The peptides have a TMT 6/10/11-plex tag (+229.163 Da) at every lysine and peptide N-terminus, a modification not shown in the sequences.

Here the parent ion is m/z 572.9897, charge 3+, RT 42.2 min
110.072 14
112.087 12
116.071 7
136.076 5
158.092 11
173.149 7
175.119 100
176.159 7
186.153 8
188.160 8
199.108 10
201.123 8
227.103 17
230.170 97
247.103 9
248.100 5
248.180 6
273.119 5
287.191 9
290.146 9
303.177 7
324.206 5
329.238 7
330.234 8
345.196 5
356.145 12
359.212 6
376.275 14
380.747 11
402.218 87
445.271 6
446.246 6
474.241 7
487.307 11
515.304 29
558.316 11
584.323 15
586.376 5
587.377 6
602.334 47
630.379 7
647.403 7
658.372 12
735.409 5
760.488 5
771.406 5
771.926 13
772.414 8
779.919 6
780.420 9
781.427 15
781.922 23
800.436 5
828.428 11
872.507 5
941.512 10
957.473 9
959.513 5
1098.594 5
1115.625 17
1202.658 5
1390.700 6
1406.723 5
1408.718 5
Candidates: {"GDLSPEELKDR": "firm"}
Modifications: only the fixed ones
Elemental formula: C68[13C]8H127N17[15N]2O25
Intensity explained: 73%
Bond coverage: 9 of 10
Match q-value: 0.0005
Protein match: Hsp70-Hsp90 organizing protein 2 (KIW84_025240, A0A9D4YIN8)
Location: 512-522
Neutral mass: 1715.947 Da
Identified fragments:
y1+ 175.119
y2+ 290.146
y3+ 647.403
y3++ 324.206
y4+ 760.488
y4++ 380.747
y5++ 445.271
y7+ 1115.625
y7++ 558.316
y8+ 1202.658
y9++ 658.372
b1+ 287.191
b2+ 402.218
b3+ 515.304
b4+ 602.334
b6+ 828.428
b7+ 957.473
b10++ 771.926
y1-NH3+ 158.092
y2-NH3+ 273.119
y3-NH3+ 630.379
y5-NH3+ 872.507
y7-NH3+ 1098.594
b4-H2O+ 584.323
a3+ 487.307
a6+ 800.436
int PE-CO 199.108
int LS 201.123
int PE 227.103
int PEE 356.145
int LKD 586.376
int PEELKD 941.512
immonium R-NH3 112.087
cleaved tag 230.170

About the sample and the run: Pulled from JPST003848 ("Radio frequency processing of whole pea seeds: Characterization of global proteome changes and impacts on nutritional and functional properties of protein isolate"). Organism: Lathyrus oleraceus subsp. oleraceus. Recorded for this sample: material: seed protein isolate. Proteins were cut into peptides with trypsin. Data were collected with HCD fragmentation on Q Exactive.